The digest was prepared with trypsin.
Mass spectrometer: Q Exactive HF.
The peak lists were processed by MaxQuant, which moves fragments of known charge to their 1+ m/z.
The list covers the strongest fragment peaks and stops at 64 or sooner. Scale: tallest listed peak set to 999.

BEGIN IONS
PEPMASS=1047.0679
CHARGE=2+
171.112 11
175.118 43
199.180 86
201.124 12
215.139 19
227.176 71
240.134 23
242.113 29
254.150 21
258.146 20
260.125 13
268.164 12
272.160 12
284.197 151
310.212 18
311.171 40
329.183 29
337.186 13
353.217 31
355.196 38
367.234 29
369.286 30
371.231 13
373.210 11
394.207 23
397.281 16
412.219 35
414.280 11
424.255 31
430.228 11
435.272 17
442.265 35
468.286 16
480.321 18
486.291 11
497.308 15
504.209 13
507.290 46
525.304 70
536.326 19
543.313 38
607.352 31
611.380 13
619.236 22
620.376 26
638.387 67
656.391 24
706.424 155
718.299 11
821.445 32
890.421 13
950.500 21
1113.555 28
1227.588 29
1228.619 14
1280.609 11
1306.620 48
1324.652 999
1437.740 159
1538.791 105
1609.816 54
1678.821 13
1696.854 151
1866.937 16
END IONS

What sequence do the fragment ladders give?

From precursor m/z 1047.0679 and charge 2+, the neutral mass comes to 2092.121 Da.

y series, read from the C-terminus, beginning at water plus a proton (19.018):
y1 175.118: +156.100 = R
y3 435.272: +260.154 = a gap, perhaps F + L/I
y4 536.326: +101.054 = T
y5 607.352: +71.026 = A
y6 706.424: +99.072 = V
y7 821.445: +115.021 = D
y8 950.500: +129.055 = E
y9 1113.555: +163.055 = Y
y10 1227.588: +114.033 = N
y11 1324.652: +97.064 = P
y12 1437.740: +113.088 = L/I
y13 1538.791: +101.051 = T
y14 1609.816: +71.025 = A
y15 1696.854: +87.038 = S
Final y -> MH+: 396.27 = a gap (residues unknown)

b ladder, read from the N-terminal end, beginning with a proton (1.007):
b2 227.176: +226.169 = a mass that would fit L/I + L/I
b3 284.197: +57.021 = G
b4 397.281: +113.084 = L/I
b? 656.391: +259.110 = a gap, perhaps C + R, or M + Q

What the steps support is {226.169}GLSATLPNYEDVAT{260.154}R; they leave the rest open. L is written for L/I.

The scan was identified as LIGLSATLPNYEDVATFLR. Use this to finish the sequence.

226.169 = LI (calculated 226.168)
260.154 = FL (calculated 260.152)
Calculated mass 2092.120 Da; observed 2092.121 Da.

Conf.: high
Fragment annotation: [(171.112, "int. IG"), (175.118, "y1"), (199.180, "a2"), (201.124, "int. LS"), (215.139, "int. TL"), (227.176, "b2"), (240.134, "int. GLS-H2O"), (242.113, "int. SAT-H2O"), (254.150, "int. LSA-H2O"), (258.146, "int. GLS"), (260.125, "int. SAT"), (272.160, "int. LSA"), (284.197, "b3"), (329.183, "int. GLSA"), (369.286, "a4"), (371.231, "int. IGLS"), (373.210, "int. LSAT"), (397.281, "b4"), (435.272, "y3"), (504.209, "int. PNYE"), (536.326, "y4"), (607.352, "y5"), (619.236, "int. PNYED"), (638.387, "b7-H2O"), (656.391, "b7"), (706.424, "y6"), (718.299, "int. PNYEDV"), (821.445, "y7"), (950.500, "y8"), (1113.555, "y9"), (1227.588, "y10"), (1306.620, "y11-H2O"), (1324.652, "y11"), (1437.740, "y12"), (1538.791, "y13"), (1609.816, "y14"), (1678.821, "y15-H2O"), (1696.854, "y15"), (1866.937, "y17")]